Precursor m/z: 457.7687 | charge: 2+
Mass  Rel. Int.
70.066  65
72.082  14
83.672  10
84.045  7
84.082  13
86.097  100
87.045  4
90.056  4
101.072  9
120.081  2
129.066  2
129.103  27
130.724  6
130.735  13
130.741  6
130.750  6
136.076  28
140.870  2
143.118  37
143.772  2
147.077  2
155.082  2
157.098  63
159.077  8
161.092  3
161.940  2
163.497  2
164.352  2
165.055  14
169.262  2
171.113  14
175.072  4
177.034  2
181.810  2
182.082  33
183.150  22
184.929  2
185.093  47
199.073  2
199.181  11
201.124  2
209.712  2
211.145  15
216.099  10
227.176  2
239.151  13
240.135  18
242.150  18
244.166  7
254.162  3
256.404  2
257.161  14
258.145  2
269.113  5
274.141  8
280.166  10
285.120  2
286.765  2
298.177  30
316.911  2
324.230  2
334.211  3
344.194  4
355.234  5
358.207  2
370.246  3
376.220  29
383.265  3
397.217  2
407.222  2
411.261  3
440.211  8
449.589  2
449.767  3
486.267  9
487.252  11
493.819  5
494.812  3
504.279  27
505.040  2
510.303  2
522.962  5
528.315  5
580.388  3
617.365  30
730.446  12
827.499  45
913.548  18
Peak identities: y1+ 90.06 | y2+ 161.09 | y4+ 376.22 | y5+ 504.28 | y6+ 617.37 | y7+ 730.45 | y8+ 827.50 | b2+ 185.09 | b3+ 298.18 | b4+ 411.26 | b6++ 334.21 | y4-H2O+ 358.21 | y5-H2O+ 486.27 | y5-NH3+ 487.25 | b3-H2O+ 280.17 | a2+ 157.10 | a4+ 383.27 | internal SA 159.08 | internal PL-CO 183.15 | internal LI-CO 199.18 | internal PL 211.15 | internal LI 227.18 | internal IQ 242.15 | internal QK 257.16 | internal PLI 324.23 | internal QKS 344.19 | internal LIQ 355.23 | internal IQK 370.25 | P immonium 70.07 | Q-NH3 immonium 84.05 | K-NH3 immonium 84.08 | L/I immonium 86.10 | Q immonium 101.07
Top hit: SPLIQKSAA
Conf.: 0.99
Lower-ranked matches: nothing close
Modifications: none
Formula: C40H71N11O13
Monoisotopic mass: 913.5233 Da
Intensity explained: 62%
Cleavages seen: 8 of 8
Observed mass: 913.523 Da
Order not fixed by the main ion series: none

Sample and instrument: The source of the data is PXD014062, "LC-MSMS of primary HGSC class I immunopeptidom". Sample species: Homo sapiens. Tumor homogenized in CHAPS lysis buffer; MHC class I peptides immunoprecipitated with W6/32 antibody beads, dried; nano-LC C18 56-min gradient on Q Exactive HF, data-dependent top-20 MS/MS. Conditions of this sample: material: ovarian tumor tissue; clinical group: high-grade serous ovarian carcinoma; extract: MHC class I immunoprecipitated peptides (W6/32). No protease digestion was performed before the peptides were measured. Acquisition instrument: Q Exactive HF.